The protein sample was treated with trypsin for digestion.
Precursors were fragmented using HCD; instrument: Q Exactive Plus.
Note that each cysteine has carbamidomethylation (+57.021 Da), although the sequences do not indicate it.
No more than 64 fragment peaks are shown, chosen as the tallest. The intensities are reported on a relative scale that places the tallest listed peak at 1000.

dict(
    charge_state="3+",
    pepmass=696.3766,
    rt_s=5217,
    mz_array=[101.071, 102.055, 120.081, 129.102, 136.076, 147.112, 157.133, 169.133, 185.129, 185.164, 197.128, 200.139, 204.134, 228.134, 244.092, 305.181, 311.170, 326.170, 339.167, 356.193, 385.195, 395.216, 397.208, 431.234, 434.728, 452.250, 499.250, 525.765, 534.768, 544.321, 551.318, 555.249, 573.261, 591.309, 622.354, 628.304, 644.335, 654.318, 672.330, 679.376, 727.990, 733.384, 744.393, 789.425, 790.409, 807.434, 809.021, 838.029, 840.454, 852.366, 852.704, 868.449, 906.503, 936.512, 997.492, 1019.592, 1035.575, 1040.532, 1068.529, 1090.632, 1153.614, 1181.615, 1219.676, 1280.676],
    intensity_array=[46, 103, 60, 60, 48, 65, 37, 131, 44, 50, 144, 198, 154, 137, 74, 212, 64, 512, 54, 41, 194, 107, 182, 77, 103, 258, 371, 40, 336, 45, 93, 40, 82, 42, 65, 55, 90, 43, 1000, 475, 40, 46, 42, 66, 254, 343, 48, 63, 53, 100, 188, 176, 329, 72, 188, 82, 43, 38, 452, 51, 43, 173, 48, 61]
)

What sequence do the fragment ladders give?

The precursor appears at m/z 696.3766 with charge 3+; its neutral mass is 2086.108 Da.

y ladder, read from the C-terminal end, beginning with water plus a proton (19.018):
y1 147.112: +128.094 = K
y2 204.134: +57.022 = G
y3 305.181: +101.047 = T
y4 452.250: +147.069 = F
y5 551.318: +99.068 = V
y6 622.354: +71.036 = A
y7 679.376: +57.022 = G
y8 807.434: +128.058 = Q
y9 906.503: +99.069 = V
y10 1019.592: +113.089 = L/I
y11 1090.632: +71.040 = A
y12 1219.676: +129.044 = E
Difference between MH+ and the last y ion: 867.44 = an unresolved gap

b series, N-terminal residue first, counted from a proton (1.007):
b ion 573.261: +572.254 = an unresolved gap
b ion 672.330: +99.069 = V
b ion 868.449: +196.119 = maybe P + V; order not shown
b ion 997.492: +129.043 = E
b ion 1068.529: +71.037 = A
b ion 1181.615: +113.086 = L/I
b ion 1280.676: +99.061 = V

That gives [572.254]V[196.119]EALVQGAVFTGK; these steps do not settle the rest. L is written for L/I.

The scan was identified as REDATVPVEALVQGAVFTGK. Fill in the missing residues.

Gap 572.254 -> REDAT (572.255)
Gap 196.119 -> PV (196.121)
Its calculated mass is 2086.106 Da, and the precursor gives 2086.108.

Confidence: very strong, 99%
Assigned peaks: y1 at 147.112, y2 at 204.134, y3 at 305.181, y4 at 452.250, y5 at 551.318, y6 at 622.354, y7 at 679.376, y8 at 807.434, y9 at 906.503, y10 at 1019.592, y11 at 1090.632, y12 at 1219.676, b5 at 573.261, b6 at 672.330, b7 2+ at 385.195, b8 at 868.449, b8 2+ at 434.728, b9 at 997.492, b9 2+ at 499.250, b10 at 1068.529, b10 2+ at 534.768, b11 at 1181.615, b11 2+ at 591.309, b12 at 1280.676, b14 2+ at 733.384, y1-H2O at 129.102, y8-H2O at 789.425, y8-NH3 at 790.409, y8-H2O 2+ at 395.216, b5-H2O at 555.249, b6-H2O at 654.318, b10-H2O 2+ at 525.765, a6 at 644.335, a8 at 840.454, a10 at 1040.532, a11 at 1153.614, int. AL-CO at 157.133, int. VP-CO at 169.133, int. AL at 185.129, int. VP at 197.128, int. VQ-CO at 200.139, int. VQ at 228.134, int. PVE at 326.170, int. VQGA at 356.193, int. PVEA at 397.208, Q immonium at 101.071, E immonium at 102.055, F immonium at 120.081